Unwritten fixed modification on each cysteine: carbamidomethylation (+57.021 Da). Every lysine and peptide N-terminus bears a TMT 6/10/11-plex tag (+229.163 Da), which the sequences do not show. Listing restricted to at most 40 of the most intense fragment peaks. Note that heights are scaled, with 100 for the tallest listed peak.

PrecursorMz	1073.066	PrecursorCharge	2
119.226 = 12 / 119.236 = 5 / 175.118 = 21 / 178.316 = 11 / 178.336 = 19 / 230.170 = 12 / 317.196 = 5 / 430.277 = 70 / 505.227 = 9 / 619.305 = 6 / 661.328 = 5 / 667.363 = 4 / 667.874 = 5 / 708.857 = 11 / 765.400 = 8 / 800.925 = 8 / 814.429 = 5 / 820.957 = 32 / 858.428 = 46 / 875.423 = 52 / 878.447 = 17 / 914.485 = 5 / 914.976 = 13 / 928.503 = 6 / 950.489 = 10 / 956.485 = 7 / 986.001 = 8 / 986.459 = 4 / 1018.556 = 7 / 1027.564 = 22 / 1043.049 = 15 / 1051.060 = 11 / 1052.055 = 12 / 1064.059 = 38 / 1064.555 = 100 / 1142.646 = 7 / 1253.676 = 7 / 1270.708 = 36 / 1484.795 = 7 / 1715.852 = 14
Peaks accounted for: 175.118 y1, 230.170 cleaved tag, 317.196 y3, 430.277 y4, 505.227 b2, 661.328 b3, 708.857 b10++, 765.400 b11++, 800.925 b12++, 820.957 y15++, 858.428 b13++, 875.423 b5, 914.976 b14++, 950.489 b15++, 986.001 b16++, 986.459 b6-NH3, 1064.059 prec-H2O++, 1064.555 prec-NH3++, 1142.646 y11, 1253.676 y12-NH3, 1270.708 y12, 1484.795 y14, 1715.852 b13
Interpretation: CDRVDQLTAQLADLAAR (confident)
Modified residues: only the fixed ones | Formula: C86[13C]4H154N27[15N]O30S | Explained intensity: 75% | Organism: Homo sapiens | Residues the ladder does not order: C1-D2, V4-D5, L7-Q10

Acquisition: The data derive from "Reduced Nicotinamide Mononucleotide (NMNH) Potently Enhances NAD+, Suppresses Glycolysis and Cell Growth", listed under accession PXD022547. Material from Homo sapiens was analysed. The protease used was trypsin. The fragmentation method was HCD, and the measurements were made on Orbitrap Fusion Lumos.